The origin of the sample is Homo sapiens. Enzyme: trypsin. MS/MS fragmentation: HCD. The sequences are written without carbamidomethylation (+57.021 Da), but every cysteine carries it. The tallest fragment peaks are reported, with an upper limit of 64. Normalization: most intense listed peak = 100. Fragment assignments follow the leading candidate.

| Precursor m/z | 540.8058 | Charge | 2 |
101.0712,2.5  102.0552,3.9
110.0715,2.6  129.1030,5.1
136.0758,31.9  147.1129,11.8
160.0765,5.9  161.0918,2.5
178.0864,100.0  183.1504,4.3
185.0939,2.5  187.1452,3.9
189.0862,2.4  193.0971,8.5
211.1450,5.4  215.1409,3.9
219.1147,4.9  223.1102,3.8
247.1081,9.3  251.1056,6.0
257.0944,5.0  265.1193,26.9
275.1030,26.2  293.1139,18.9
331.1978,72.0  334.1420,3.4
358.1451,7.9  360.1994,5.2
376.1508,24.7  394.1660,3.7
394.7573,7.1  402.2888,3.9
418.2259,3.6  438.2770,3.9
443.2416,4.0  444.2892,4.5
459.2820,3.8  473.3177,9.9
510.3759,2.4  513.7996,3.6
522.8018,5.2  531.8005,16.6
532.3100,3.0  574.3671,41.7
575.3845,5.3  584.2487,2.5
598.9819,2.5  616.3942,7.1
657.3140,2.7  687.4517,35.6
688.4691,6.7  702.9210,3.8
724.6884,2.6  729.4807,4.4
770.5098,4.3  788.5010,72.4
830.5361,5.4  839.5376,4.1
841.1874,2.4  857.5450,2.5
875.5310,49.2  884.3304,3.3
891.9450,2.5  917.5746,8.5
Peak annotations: 147.1129 -> y1, 402.2888 -> y3, 473.3177 -> y4, 574.3671 -> y5, 687.4517 -> y6, 788.5010 -> y7, 394.7573 -> y7++, 875.5310 -> y8, 438.2770 -> y8++, 293.1139 -> b2, 394.1660 -> b3, 418.2259 -> b7++, 129.1030 -> y1-H2O, 275.1030 -> b2-H2O, 376.1508 -> b3-H2O, 178.0864 -> a1, 265.1193 -> a2, 531.8005 -> precursor-H2O++, 161.0918 -> int(ST-CO), 187.1452 -> int(TL-CO), 189.0862 -> int(ST), 215.1409 -> int(TL), 136.0758 -> Y immonium
Peptide matches:
* [+42.0106]-YSTLTARVK (near certain, 99%)
Elemental formula: C48H81N13O15
Mass error: -0.4 ppm
Observed mass: 1079.597 Da